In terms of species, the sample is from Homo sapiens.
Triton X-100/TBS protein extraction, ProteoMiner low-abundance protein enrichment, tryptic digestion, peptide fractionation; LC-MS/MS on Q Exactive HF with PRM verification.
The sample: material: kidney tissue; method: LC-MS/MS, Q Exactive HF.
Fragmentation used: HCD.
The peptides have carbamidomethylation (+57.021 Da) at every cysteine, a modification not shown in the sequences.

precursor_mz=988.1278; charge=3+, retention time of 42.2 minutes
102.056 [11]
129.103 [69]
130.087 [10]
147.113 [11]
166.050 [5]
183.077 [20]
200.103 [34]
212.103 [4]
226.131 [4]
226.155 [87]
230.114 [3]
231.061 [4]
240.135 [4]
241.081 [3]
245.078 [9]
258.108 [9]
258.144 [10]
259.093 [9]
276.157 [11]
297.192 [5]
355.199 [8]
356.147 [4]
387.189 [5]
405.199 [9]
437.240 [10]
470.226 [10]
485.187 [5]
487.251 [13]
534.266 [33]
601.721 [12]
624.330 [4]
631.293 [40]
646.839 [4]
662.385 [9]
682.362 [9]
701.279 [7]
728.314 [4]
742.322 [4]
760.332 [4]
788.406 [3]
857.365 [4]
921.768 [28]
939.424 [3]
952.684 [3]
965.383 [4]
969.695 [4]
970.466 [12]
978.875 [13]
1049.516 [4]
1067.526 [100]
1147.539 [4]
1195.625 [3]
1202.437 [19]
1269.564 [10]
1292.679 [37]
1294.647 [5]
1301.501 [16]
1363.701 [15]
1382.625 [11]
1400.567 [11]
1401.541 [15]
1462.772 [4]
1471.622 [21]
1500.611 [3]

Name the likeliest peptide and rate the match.
AQPKEDEEEDDDVVAPKPPIEPEEEK
Conf.: firm

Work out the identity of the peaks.
102.056: E immonium; 129.103: y1-H2O; 130.087: y1-NH3; 147.113: y1; 183.077: b2-NH3; 200.103: b2; 226.155: internal-PK; 231.061: internal-DD; 241.081: internal-EE-H2O; 245.078: internal-ED; 258.144: y2-H2O; 259.093: internal-EE; 276.157: y2; 297.192: internal-APK; 355.199: internal-PKE; 356.147: internal-EPE; 387.189: y3-H2O; 405.199: y3; 437.240: internal-PPIE; 470.226: internal-PKED; 485.187: internal-EPEE; 534.266: y9^2; 631.293: y5; 646.839: y11^2; 662.385: internal-PKPPIE; 682.362: y12^2; 701.279: b12^2; 728.314: internal-PKEDEE; 742.322: y6-H2O; 760.332: y6; 921.768: y24^3; 939.424: b17-H2O^2; 970.466: y8; 1049.516: y9-H2O; 1067.526: y9; 1147.539: y20^2; 1195.625: y10; 1269.564: y22^2; 1292.679: y11; 1363.701: y12; 1401.541: b12; 1462.772: y13; 1500.611: b13